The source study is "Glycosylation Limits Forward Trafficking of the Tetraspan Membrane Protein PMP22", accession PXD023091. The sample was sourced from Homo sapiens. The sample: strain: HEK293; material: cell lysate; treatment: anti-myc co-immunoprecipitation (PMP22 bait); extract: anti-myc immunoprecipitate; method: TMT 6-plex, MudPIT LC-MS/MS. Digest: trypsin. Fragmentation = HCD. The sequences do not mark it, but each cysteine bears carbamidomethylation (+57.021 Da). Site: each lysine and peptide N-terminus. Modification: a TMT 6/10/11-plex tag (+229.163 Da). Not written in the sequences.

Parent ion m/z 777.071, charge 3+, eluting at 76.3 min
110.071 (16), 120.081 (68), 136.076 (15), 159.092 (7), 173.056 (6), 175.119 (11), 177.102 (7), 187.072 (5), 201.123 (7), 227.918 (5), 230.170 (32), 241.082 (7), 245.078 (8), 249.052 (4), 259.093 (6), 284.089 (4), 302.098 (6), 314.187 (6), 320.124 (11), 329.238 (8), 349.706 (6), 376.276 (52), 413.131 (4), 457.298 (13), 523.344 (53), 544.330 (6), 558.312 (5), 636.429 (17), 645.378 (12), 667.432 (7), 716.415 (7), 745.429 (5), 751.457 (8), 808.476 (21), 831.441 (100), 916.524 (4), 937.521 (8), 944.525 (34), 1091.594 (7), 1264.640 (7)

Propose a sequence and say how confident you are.
VQSTADIFGDEEGDLFK (confident, 99%)

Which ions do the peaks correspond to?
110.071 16 n/a
120.081 68 immonium F
136.076 15 n/a
159.092 7 n/a
173.056 6 GD internal
175.119 11 n/a
177.102 7 n/a
187.072 5 AD internal
201.123 7 n/a
227.918 5 n/a
230.170 32 whole tag
241.082 7 EE-H2O internal
245.078 8 DE internal
249.052 4 n/a
259.093 6 EE internal
284.089 4 GDE-H2O internal
302.098 6 GDE internal
314.187 6 n/a
320.124 11 FGD internal
329.238 8 b1
349.706 6 n/a
376.276 52 y1
413.131 4 n/a
457.298 13 b2
523.344 53 y2
544.330 6 b3
558.312 5 n/a
636.429 17 y3
645.378 12 b4
667.432 7 n/a
716.415 7 b5
745.429 5 n/a
751.457 8 y4
808.476 21 y5
831.441 100 b6
916.524 4 n/a
937.521 8 y6
944.525 34 b7
1091.594 7 b8
1264.640 7 n/a

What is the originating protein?
WASH complex subunit 2A (WASHC2A, Q641Q2), residues 476 to 492 (other genes whose proteins hold it: 1).

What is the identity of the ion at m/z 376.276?
Assignment for m/z 376.276: y1, i.e. the last residue (K), charge 1+.

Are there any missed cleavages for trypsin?
No missed cleavages.